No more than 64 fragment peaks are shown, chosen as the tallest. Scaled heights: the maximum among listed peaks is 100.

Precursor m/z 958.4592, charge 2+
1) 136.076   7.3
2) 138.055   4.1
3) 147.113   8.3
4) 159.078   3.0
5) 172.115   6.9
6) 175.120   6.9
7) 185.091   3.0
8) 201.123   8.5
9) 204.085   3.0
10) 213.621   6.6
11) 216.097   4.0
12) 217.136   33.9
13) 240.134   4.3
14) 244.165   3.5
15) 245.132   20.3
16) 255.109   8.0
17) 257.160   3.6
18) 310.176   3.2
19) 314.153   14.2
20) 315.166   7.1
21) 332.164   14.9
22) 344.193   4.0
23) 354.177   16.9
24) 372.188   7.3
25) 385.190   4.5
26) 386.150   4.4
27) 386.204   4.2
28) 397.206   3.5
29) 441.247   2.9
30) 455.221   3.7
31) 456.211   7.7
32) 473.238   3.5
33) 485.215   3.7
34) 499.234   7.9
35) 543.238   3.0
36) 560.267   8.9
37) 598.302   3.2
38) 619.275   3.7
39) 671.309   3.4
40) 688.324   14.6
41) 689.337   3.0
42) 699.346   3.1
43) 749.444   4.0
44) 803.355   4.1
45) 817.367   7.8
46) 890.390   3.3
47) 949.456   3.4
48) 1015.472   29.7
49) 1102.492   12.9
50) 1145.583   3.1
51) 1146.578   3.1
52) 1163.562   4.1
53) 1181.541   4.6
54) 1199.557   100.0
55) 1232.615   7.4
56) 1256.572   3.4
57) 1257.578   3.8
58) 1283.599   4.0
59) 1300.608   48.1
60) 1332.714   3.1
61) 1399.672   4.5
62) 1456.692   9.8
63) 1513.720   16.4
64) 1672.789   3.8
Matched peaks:
mz,ion
147.11,y1
310.18,y2
397.21,y3
560.27,y4
688.32,y5
817.37,y6
1015.47,y8
1102.49,y9
1199.56,y10
1300.61,y11
1399.67,y12
1456.69,y13
1513.72,y14
245.13,b2
332.16,b3
543.24,y4-NH3
671.31,y5-NH3
1181.54,y10-H2O
1283.60,y11-NH3
314.15,b3-H2O
385.19,b4-H2O
499.23,b6-H2O
598.30,b7-H2O
699.35,b8-H2O
217.14,a2
949.46,prec-H2O++
159.08,int. SA
185.09,int. PS
201.12,int. LS
216.10,int. SAG
315.17,int. GGVT
456.21,int. PTEQ
619.28,int. PTEQY
136.08,imm(Y)
ID: MLSAGGVTPSPTEQYSYK
Est. probability: 0.99
Modified residues: none; Formula: C84H130N20O29S; Theoretical neutral mass: 1914.9033 Da; Error: +0.3 ppm; Cleavages seen: 15 of 17; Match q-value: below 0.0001; Observed mass: 1914.904 Da; Order taken from the database: M1-L2, P11-T12

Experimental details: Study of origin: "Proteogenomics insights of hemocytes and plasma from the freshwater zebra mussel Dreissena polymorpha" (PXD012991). Species of origin: Dreissena polymorpha. The proteins were cleaved with trypsin. Instrument used: Q Exactive.